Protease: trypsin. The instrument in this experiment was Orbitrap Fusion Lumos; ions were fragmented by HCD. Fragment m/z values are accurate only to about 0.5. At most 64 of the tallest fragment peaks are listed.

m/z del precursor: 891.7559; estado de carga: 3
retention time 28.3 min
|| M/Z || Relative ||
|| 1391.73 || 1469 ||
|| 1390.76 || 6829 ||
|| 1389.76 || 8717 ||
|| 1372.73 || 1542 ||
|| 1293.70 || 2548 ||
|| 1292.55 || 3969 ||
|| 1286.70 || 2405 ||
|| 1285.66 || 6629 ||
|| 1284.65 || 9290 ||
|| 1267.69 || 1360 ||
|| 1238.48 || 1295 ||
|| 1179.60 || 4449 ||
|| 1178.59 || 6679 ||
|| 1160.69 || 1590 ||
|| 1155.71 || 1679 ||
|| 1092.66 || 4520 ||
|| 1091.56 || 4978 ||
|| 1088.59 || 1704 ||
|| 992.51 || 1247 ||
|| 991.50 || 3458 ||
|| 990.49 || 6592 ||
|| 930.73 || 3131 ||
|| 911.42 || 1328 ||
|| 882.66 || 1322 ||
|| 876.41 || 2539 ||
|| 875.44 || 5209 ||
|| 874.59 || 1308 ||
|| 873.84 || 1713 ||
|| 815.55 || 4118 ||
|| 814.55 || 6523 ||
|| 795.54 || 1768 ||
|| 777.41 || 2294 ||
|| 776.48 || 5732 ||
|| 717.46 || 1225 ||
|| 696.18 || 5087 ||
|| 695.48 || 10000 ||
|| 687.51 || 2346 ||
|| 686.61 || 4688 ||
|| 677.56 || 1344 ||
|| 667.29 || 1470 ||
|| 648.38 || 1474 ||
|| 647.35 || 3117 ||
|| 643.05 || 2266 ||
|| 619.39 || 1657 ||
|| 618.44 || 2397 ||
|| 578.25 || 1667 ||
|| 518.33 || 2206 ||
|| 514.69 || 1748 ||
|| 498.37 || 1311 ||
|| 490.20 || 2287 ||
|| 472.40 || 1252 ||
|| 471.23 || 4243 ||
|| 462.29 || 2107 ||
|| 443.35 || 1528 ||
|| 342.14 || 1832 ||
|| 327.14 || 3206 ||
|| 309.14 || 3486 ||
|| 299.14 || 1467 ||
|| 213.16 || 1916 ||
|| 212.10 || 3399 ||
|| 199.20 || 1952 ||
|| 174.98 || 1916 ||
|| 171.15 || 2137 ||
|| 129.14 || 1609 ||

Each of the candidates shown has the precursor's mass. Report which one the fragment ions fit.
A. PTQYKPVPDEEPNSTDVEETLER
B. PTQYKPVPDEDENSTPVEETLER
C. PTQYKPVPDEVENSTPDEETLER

Option A: PTQYKPVPDEEPNSTDVEETLER. Compare the matched b and y ions: 23 for A, 17 for B and 15 for C.

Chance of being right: 99%
Identified fragments: 171.15 [a2], 199.20 [b2], 299.14 [a3], 309.14 [b3-H2O], 327.14 [b3], 462.29 [a4], 490.20 [b4], 518.33 [y4], 578.25 [b10 2+], 618.44 [b5], 643.05 [b11 2+], 647.35 [y5], 648.38 [y5 iso1], 695.48 [y12 2+], 776.48 [y6], 777.41 [y6 iso1], 814.55 [b7], 815.55 [b7 iso1], 875.44 [y7], 876.41 [y7 iso1], 911.42 [b8], 930.73 [y16 2+], 990.49 [y8], 991.50 [y8 iso1], 1091.56 [y9], 1155.71 [b10], 1178.59 [y10], 1179.60 [y10 iso1], 1238.48 [y21 2+], 1284.65 [b11], 1285.66 [b11 iso1], 1292.55 [y11], 1293.70 [y11 iso1], 1389.76 [y12], 1390.76 [y12 iso1]